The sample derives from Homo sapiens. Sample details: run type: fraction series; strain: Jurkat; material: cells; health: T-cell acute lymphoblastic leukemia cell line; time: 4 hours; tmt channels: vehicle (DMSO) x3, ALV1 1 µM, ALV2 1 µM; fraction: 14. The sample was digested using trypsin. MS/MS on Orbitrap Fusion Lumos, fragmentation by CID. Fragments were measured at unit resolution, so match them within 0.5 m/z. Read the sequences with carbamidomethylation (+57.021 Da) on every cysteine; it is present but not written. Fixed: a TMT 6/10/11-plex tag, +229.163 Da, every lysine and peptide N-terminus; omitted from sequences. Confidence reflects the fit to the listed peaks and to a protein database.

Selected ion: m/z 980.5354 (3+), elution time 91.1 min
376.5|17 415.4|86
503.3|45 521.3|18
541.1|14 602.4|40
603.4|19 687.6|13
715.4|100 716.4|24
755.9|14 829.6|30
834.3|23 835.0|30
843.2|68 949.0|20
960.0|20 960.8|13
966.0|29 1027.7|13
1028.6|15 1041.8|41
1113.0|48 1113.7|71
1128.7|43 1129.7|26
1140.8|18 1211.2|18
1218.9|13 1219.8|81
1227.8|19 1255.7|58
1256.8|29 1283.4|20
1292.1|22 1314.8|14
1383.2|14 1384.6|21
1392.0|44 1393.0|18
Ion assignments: y1 +K at 376.5, y5 at 829.6, y5++ at 415.4, y7 +PD at 1041.8, y7++ at 521.3, y8 +S at 1128.7, y9 +V at 1227.8, y10 +S at 1314.8, y13++ +QQN at 843.2, y18++ at 1113.0, b3 +GTD at 503.3, b4 +V at 602.4, b5 +L at 715.4, b8 +PSQ at 1027.7, b9 +I at 1140.8, b10 +D at 1255.7, a5 at 687.6, b4 iso1 at 603.4, b5 iso1 at 716.4, y8 iso1 at 1129.7, b10 iso1 at 1256.8
Peptide call: GTDVLPSQIDQQNSVSPDTPVRK (prob. 99%)
Chemical formula: C120[13C]8H213N33[15N]2O43 | Theoretical neutral mass: 2938.5766 Da | Mass error: +2.7 ppm | Matched intensity: 61% | Taxon: Homo sapiens | Precursor neutral mass: 2938.584 Da | Order not fixed by the main ion series: G1-D3, P6-Q8, Q11-N13, P17-D18, T19-R22